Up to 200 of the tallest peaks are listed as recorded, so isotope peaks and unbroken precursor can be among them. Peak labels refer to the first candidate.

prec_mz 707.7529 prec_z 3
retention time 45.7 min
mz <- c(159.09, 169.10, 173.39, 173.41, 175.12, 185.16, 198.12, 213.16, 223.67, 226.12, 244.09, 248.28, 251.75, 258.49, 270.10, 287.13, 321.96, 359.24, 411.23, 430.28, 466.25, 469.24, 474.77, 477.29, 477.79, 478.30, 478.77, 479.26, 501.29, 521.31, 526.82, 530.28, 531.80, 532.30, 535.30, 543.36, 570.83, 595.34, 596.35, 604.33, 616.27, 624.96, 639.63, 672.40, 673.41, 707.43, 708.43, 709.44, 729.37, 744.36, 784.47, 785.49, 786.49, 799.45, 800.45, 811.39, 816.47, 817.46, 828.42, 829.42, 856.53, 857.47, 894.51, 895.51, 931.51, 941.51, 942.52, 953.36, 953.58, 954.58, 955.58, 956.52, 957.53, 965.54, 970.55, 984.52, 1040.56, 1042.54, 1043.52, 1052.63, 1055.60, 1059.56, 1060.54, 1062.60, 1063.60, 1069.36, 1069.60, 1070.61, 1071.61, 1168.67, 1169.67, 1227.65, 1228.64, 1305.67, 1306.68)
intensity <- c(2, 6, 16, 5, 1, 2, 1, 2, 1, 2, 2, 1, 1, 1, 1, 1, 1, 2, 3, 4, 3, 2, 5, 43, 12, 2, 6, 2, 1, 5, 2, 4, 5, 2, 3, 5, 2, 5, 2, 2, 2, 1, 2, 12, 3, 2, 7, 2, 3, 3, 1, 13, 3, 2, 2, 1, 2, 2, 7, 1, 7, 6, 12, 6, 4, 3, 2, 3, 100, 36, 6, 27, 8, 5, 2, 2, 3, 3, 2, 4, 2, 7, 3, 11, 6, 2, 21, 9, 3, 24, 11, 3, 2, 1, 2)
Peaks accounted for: {"175.12": "y1 +R", "359.24": "y3 +LA", "430.28": "y4 +A", "543.36": "y5 +L", "672.40": "y6 +E", "785.49": "y7 +I", "856.53": "y8 +A", "953.58": "y9 +P", "477.29": "y9++", "1052.63": "y10 +V", "526.82": "y10++", "213.16": "b2 +LV", "784.47": "b7", "956.52": "b9 +GD", "478.77": "b9++", "1069.60": "b10 +L", "535.30": "b10++", "1168.67": "b11 +V", "965.54": "b19-NH3++", "185.16": "a2", "169.10": "int(PA)", "244.09": "int(AGD)", "411.23": "int(PAIE)", "595.34": "int(PAIELA)", "616.27": "int(PFQAGD)", "477.79": "y9++ M+1", "478.30": "y9++ M+2", "479.26": "b9++ M+1", "596.35": "int(PAIELA) M+1", "786.49": "y7 M+1", "954.58": "y9 M+1", "955.58": "y9 M+2", "957.53": "b9 M+1", "1070.61": "b10 M+1", "1071.61": "b10 M+2", "1169.67": "b11 M+1"}
Peptide call: LVKPFQAGDLVPAIELALAR
Certainty: almost certain
Other possibilities: none
Theoretical neutral mass: 2120.2358 Da
Precursor error: +0.5 ppm
Share of listed intensity explained: 68%
Protein: Putative transcriptional regulatory protein pdtaR (pdtaR, A0A0D8FS13)
Taxon: Ferrimicrobium acidiphilum
Precursor neutral mass: 2120.237 Da
Peptide ends: one end was not made by the enzyme

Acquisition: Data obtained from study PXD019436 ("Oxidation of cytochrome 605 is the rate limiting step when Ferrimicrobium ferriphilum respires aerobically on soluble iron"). In terms of species, the sample is from Ferrimicrobium acidiphilum DSM 19497. Recorded for this sample: run type: fraction series; strain: DSM 19497; material: cells; fraction: basic reverse phase fraction 05. For digestion, trypsin was used. The spectra come from Orbitrap Fusion, and fragmentation was by HCD.